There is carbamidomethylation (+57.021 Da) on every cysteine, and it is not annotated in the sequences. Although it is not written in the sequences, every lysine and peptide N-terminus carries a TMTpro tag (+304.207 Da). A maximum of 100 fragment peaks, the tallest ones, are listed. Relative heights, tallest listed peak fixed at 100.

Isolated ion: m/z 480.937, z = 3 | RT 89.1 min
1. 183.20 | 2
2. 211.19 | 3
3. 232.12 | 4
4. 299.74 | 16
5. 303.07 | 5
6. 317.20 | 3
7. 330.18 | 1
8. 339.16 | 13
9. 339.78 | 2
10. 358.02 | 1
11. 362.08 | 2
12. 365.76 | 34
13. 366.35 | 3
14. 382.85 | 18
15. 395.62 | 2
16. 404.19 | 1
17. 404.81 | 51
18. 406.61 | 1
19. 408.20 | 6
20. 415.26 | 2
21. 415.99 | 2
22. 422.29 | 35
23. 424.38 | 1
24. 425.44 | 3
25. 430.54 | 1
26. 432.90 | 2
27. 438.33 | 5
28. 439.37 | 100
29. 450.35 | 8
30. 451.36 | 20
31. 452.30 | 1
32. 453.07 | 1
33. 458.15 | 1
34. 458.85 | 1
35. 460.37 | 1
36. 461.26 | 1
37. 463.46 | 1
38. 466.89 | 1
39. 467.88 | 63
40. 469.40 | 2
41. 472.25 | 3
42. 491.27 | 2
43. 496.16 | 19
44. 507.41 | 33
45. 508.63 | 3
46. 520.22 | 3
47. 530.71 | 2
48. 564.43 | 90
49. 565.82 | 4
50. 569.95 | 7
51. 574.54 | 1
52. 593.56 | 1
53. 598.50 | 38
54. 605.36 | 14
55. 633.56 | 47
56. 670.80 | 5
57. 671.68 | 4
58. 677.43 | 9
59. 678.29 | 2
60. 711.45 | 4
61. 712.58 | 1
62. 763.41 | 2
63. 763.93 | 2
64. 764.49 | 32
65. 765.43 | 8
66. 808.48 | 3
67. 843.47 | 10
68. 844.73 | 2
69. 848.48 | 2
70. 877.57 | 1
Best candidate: LGSAMIGGFAGR - confident, 99%
Modified residues: only the fixed ones
Share of listed intensity explained: 68%
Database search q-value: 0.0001
Source protein: Myelin expression factor 2 (Myef2, Q8C854)
Position in protein: 426-437
Taxon: Mus musculus
Neutral mass: 1439.789 Da
Residues whose order the peaks leave open: L1-A4, G11-R12
Ion assignments: 232.12 is y(2); 303.07 is y(3); 450.35 is y(4); 507.41 is y(5); 564.43 is y(6); 677.43 is y(7); 339.16 is y(7) 2+; 808.48 is y(8); 404.81 is y(8) 2+; 633.56 is b(4); 764.49 is b(5); 382.85 is b(5) 2+; 439.37 is b(6) 2+; 467.88 is b(7) 2+; 496.16 is b(8) 2+; 569.95 is b(9) 2+; 605.36 is b(10) 2+; 678.29 is y(7) isotope; 765.43 is b(5) isotope

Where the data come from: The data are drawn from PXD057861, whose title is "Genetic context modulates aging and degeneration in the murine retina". Organism: Mus musculus. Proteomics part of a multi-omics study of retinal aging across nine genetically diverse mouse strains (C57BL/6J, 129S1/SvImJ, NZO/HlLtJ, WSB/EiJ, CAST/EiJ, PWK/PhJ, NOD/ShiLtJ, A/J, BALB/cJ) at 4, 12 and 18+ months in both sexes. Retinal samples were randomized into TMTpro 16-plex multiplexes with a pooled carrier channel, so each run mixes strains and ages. Recorded for this sample: material: retina; mixed conditions: nine mouse strains at 4, 12 and 18 months, both sexes, plus pooled carrier channel. The proteins underwent trypsin digestion. Data were collected with CID fragmentation on Orbitrap Eclipse. The fragment scans are low resolution (about ±0.5 m/z).